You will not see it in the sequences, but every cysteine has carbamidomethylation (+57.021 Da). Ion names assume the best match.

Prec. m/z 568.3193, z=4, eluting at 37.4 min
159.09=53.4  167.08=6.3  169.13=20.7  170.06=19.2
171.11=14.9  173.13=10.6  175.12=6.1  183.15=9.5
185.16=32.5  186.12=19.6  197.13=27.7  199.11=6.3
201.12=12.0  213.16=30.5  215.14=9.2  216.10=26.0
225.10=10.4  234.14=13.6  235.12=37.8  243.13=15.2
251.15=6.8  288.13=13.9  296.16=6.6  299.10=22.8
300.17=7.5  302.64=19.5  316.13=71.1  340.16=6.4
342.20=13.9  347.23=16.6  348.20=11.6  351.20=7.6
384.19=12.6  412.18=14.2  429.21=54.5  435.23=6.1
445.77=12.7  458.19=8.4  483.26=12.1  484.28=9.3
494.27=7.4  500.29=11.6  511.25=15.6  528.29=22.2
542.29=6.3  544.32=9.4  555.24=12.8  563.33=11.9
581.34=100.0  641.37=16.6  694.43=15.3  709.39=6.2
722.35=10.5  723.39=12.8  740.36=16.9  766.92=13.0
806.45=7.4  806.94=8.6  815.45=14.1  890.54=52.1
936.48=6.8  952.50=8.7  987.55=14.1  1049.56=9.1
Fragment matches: y2 at 234.14 | y3 at 347.23 | y4 at 484.28 | y5 at 581.34 | y6 at 694.43 | y8 at 890.54 | y8++ at 445.77 | y15++ at 766.92 | y16++ at 815.45 | b2 at 316.13 | b3 at 429.21 | b4 at 528.29 | b5 at 641.37 | y5-H2O at 563.33 | y14-H2O++ at 709.39 | y16-H2O++ at 806.45 | y16-NH3++ at 806.94 | a2 at 288.13 | a4 at 500.29 | internal PV-CO at 169.13 | internal PT-CO at 171.11 | internal LS-CO at 173.13 | internal LV-CO at 185.16 | internal GK at 186.12 | internal PV at 197.13 | internal PT at 199.11 | internal LS at 201.12 | internal LV at 213.16 | internal EL-CO at 215.14 | internal PH at 235.12 | internal EL at 243.13 | internal HL at 251.15 | internal PPT at 296.16 | internal ELV at 342.20 | internal IPH at 348.20 | internal PHLS at 435.23 | internal PTSGD at 458.19 | internal PPTSGD at 555.24 | W immonium at 159.09
Putative peptide: WELVIPPTSGDGKPVIPHLSK (prob. 0.99)
Elemental formula: C106H168N26O29; Share of listed intensity explained: 74%; From protein: 1,4-alpha-glucan branching enzyme (EmuJ_000239850, A0A087W1Q2); Residues: 109-129; Neutral mass: 2269.248 Da

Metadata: Organism(s): Echinococcus multilocularis. The sample: material: metacestode vesicle tissue; method: nanoLC C18, Q Exactive, data-dependent label-free. Protein digestion was performed with trypsin. The data were collected using HCD fragmentation.